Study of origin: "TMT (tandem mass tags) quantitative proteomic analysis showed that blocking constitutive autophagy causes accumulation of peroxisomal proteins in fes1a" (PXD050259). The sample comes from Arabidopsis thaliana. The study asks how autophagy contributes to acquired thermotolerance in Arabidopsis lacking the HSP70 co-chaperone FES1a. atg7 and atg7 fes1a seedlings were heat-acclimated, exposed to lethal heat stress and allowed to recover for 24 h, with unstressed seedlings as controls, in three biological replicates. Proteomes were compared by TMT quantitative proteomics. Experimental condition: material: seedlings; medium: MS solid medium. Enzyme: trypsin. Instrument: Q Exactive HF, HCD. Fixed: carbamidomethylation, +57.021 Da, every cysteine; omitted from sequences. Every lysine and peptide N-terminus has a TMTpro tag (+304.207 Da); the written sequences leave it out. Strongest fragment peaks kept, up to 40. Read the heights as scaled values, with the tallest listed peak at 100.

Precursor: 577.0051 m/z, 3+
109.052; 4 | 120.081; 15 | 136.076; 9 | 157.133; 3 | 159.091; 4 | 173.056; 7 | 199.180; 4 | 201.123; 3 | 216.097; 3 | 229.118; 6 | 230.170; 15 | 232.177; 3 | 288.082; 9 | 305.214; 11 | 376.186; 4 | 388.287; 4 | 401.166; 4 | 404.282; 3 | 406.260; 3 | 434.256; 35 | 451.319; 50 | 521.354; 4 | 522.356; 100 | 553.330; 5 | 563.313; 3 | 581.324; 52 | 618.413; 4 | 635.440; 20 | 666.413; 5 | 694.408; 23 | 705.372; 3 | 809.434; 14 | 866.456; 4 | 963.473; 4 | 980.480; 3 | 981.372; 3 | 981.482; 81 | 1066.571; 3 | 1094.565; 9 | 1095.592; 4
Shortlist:
1) EFLN(+0.98)GDLIAK: 0.99
Modified residues: deamidation on N4
Elemental formula: C67[13C]14H131N13[15N]4O23
Precursor error: -1.2 ppm
Bond coverage: 9 of 9
Measured neutral mass: 1727.993 Da
Order not shown by the fragments: none
Fragment ions: imm F at 120.081; internal-N(+0.98)G at 173.056; internal-LN(+0.98)-CO at 201.123; internal-LN(+0.98) at 229.118; internal-N(+0.98)GD at 288.082; intact tag at 305.214; internal-FLN(+0.98) at 376.186; internal-LN(+0.98)GD at 401.166; a1 at 406.260; b1 at 434.256; y1 at 451.319; y2 at 522.356; a2 at 553.330; b2-H2O at 563.313; b2 at 581.324; y3-NH3 at 618.413; y3 at 635.440; a3 at 666.413; b3 at 694.408; b4 at 809.434; b5 at 866.456; b6-H2O at 963.473; b6 at 981.482; a7 at 1066.571; b7 at 1094.565